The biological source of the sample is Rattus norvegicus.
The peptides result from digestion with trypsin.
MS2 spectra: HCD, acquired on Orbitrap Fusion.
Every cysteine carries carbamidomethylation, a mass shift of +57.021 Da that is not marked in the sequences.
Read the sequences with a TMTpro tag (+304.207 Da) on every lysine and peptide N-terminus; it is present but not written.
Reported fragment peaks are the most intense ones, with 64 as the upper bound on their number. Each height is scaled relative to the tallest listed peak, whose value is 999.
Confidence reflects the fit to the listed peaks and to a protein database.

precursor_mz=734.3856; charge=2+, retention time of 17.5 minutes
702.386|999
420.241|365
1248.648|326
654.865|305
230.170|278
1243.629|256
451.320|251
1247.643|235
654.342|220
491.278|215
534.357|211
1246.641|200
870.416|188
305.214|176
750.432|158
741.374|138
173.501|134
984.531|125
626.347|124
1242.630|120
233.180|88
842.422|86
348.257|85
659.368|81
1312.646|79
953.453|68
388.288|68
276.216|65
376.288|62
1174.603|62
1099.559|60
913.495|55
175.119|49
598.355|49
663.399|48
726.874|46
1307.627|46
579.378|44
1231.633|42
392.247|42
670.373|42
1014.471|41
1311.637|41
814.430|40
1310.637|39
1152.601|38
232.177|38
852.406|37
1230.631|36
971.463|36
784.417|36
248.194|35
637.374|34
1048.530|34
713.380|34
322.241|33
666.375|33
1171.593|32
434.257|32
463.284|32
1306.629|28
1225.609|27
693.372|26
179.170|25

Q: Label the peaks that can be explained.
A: 451.32 y1+ | 598.36 y2+ | 814.43 y4+ | 1048.53 y6+ | 420.24 b1+ | 491.28 b2+ | 654.34 b3+ | 741.37 b4+ | 870.42 b5+ | 534.36 y2-CH4SO+ | 663.40 y3-CH4SO+ | 750.43 y4-CH4SO+ | 913.50 y5-CH4SO+ | 984.53 y6-CH4SO+ | 852.41 b5-H2O+ | 953.45 b6-CH4SO+ | 392.25 a1+ | 463.28 a2+ | 626.35 a3+ | 713.38 a4+ | 842.42 a5+ | 702.39 prec-CH4SO++ | 305.21 cleaved tag

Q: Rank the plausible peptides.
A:
1) DAYSEM[+15.9949]K (confidence 0.99)

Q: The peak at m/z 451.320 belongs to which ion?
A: Ion: y1+. m/z: 451.320. Corresponds to the last residue (K), charge 1+.